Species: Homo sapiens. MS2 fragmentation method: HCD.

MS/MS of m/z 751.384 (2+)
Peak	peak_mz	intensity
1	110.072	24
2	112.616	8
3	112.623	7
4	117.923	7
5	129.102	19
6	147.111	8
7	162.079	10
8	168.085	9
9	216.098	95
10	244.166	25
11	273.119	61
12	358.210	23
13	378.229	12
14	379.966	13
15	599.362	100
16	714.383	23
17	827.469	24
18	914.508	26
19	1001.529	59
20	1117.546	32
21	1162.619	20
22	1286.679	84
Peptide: SQGLDSSLDGAARPK 99%
Chemical formula: C61H104N20O24; Calculated mass: 1500.7532 Da; Species: Homo sapiens; Neutral mass: 1500.753 Da; Order not shown by the fragments: S1-Q2, L4-D5, G10-R13
Annotated peaks: 147.111 y1; 244.166 y2; 599.362 y6; 714.383 y7; 827.469 y8; 914.508 y9; 1001.529 y10; 1286.679 y13; 216.098 b2; 273.119 b3; 129.102 y1-18